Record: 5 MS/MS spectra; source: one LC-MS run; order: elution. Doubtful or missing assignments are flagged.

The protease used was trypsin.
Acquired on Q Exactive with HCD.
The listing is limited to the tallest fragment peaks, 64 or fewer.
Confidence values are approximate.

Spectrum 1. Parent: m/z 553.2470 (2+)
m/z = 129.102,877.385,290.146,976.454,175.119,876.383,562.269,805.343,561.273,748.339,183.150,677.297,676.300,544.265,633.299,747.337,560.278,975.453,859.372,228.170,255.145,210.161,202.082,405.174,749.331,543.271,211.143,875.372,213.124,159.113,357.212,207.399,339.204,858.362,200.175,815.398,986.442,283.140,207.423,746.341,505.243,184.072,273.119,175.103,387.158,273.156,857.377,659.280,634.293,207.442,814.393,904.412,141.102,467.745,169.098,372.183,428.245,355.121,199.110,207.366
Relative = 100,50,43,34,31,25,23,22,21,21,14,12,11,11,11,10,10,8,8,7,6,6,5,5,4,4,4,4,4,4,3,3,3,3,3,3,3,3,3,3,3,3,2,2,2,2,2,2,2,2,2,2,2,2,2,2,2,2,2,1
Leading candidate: GGSVGDAGGASDR
How sure: 0.90
Calculated mass: 1104.4796 Da; Mass error: -0.1 ppm; Bonds covered: 5 of 12; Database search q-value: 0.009; Protein: Cell division control protein 48 (BJF96_g9658, A0A2J8CQ02); Location: 603-615
Peak assignments: 175.119 y1, 184.072 b3-H2O, 202.082 b3, 273.119 y2-NH3, 283.140 b4-H2O, 290.146 y2, 633.299 y7, 805.343 y9, 904.412 y10

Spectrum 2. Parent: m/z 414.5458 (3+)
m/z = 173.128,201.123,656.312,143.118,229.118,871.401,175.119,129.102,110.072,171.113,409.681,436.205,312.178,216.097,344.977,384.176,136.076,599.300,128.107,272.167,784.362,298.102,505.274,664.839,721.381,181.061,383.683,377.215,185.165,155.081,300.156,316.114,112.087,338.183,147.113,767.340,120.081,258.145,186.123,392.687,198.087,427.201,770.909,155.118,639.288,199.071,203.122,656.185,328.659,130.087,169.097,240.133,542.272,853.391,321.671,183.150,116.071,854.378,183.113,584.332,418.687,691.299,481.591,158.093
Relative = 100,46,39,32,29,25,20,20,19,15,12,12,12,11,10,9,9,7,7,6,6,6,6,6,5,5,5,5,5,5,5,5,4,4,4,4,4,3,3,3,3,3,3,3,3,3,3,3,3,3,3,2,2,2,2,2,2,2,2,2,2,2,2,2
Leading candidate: SIAVSQGGTEHR
How sure: 0.99
Calculated mass: 1240.6160 Da; Mass error: -0.4 ppm; Bonds covered: 7 of 11; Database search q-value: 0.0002
Peak assignments: 110.072 Imm-H, 112.087 Imm-R-NH3, 143.118 AV-CO internal, 158.093 y1-NH3, 171.113 AV internal, 173.128 a2, 175.119 y1, 183.113 b2-H2O, 198.087 SQ-H2O internal, 201.123 b2, 216.097 SQ internal, 240.133 AVS-H2O internal, 258.145 AVS internal, 312.178 y2, 328.659 y6^2, 383.683 y7-H2O^2, 384.176 y7-NH3^2, 392.687 y7^2, 427.201 y8-H2O^2, 436.205 y8^2, 542.272 y4, 639.288 y6-NH3, 656.312 y6, 767.340 y7-NH3, 853.391 y8-H2O, 854.378 y8-NH3, 871.401 y8

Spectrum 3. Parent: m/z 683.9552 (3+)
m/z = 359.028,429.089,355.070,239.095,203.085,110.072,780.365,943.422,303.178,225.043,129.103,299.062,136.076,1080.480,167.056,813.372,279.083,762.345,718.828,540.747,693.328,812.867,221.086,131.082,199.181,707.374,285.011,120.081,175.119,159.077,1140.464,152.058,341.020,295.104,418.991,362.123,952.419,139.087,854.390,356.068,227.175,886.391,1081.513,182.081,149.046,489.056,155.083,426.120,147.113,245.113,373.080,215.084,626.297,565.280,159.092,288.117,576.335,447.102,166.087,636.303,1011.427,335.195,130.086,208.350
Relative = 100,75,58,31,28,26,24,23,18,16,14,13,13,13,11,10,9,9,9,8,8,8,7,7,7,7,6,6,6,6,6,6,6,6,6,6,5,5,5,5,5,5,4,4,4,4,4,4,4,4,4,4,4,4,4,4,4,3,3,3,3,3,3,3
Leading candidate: M[Oxidation]MM[Oxidation]TSGEAVHYSGAFDAGR
How sure: 0.55
Could also be: MM[Oxidation]M[Oxidation]TSGEAVHYSGAFDAGR [0.45]
The site of the modification is ambiguous.
Protein: ADP/ATP translocase (BJF96_g4084, A0A2J8CXR0); Location: 247-265
Peak assignments, assuming the first: 110.072 Imm-H, 120.081 Imm-F, 136.076 Imm-Y, 175.119 y1, 215.084 b2-CH4SO, 279.083 b2, 303.178 y3, 426.120 b3, 540.747 y10^2, 565.280 y5, 636.303 y6, 693.328 y7, 718.828 y14^2, 762.345 y15^2, 780.365 y8, 812.867 y16^2, 813.372 y16^2+i, 854.390 y17-CH4SO^2, 886.391 y17^2, 943.422 y9, 1080.480 y10

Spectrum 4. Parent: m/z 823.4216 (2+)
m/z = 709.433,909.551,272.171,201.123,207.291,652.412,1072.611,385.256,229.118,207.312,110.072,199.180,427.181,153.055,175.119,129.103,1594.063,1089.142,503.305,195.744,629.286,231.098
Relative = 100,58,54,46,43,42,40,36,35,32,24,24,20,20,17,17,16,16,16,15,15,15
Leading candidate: DLDTEYSLGPGILPR
How sure: 0.90
Calculated mass: 1644.8359 Da; Mass error: -4.4 ppm; Bonds covered: 8 of 14; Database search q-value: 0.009
Peak assignments: 175.119 y1, 201.123 a2, 229.118 b2, 231.098 TE internal, 272.171 y2, 385.256 y3, 427.181 b4-H2O, 652.412 y6, 709.433 y7, 909.551 y9, 1072.611 y10

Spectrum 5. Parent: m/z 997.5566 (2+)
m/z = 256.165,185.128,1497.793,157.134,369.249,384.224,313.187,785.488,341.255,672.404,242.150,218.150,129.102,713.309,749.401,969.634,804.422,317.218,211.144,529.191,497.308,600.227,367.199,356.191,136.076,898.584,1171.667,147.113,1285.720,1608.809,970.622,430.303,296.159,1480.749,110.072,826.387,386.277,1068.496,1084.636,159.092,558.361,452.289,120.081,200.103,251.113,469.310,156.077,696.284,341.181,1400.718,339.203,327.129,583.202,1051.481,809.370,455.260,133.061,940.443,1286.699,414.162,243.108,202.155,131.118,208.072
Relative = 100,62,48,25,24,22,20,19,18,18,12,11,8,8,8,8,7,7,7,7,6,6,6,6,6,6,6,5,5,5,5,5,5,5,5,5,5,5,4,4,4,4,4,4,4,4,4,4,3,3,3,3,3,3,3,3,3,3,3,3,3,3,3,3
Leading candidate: ALALQPDNSDAIINQLVAK
How sure: 0.99
Calculated mass: 1993.0844 Da; Mass error: +7.1 ppm; Bonds covered: 14 of 18; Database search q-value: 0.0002
Peak assignments: 129.102 y1-H2O, 147.113 y1, 157.134 a2, 185.128 b2, 218.150 y2, 242.150 LQ internal, 243.108 NQ internal, 256.165 b3, 313.187 ALQ internal, 317.218 y3, 327.129 PDN internal, 339.203 LQP internal, 341.255 a4, 356.191 INQ internal, 369.249 b4, 414.162 PDNS internal, 430.303 y4, 455.260 NQLV internal, 469.310 a5, 497.308 b5, 529.191 PDNSD internal, 558.361 y5, 600.227 PDNSDA internal, 672.404 y6, 749.401 y14^2, 785.488 y7, 804.422 y15-H2O^2, 1084.636 y10, 1171.667 y11, 1285.720 y12, 1497.793 y14, 1608.809 y15-NH3